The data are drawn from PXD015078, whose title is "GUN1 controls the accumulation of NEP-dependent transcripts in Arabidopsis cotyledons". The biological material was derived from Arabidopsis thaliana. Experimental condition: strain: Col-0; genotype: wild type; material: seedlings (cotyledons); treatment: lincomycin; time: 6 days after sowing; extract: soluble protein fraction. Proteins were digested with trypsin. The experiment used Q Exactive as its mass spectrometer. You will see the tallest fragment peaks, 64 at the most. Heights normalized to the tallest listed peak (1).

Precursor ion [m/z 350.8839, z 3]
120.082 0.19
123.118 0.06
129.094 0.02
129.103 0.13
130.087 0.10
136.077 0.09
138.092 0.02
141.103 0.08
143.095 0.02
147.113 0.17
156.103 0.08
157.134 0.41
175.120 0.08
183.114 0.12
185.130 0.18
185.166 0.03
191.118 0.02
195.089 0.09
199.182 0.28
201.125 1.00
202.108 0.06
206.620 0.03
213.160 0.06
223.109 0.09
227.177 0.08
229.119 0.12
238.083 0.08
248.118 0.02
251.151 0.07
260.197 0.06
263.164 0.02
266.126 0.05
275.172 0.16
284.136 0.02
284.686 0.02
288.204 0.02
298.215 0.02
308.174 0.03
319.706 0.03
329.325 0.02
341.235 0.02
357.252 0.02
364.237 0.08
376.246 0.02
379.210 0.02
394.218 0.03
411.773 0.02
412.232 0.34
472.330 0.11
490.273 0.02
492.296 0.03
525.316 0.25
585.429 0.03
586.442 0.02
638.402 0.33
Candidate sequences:
1. DLALLIHGAK [secure, 99%]
Modifications: none; Monoisotopic mass: 1049.6233 Da; Precursor mass error: +6.2 ppm; Intensity explained: 72%; Cleavages seen: 7 of 9; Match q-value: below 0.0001; Observed mass: 1049.630 Da
Identified fragments:
y1	147.113
y3	275.172
y3^2+	138.092
y4	412.232
y4^2+	206.620
y5	525.316
y5^2+	263.164
y6	638.402
y6^2+	319.706
y7^2+	376.246
b2	229.119
y1-H2O	129.103
y1-NH3	130.087
a2	201.125
internal LA-CO	157.134
internal LA	185.130
internal HG	195.089
internal LL-CO	199.182
internal LL	227.177
internal IH	251.151
internal HGA	266.126
internal LAL	298.215
internal IHG	308.174
internal LIH	364.237
internal IHGA	379.210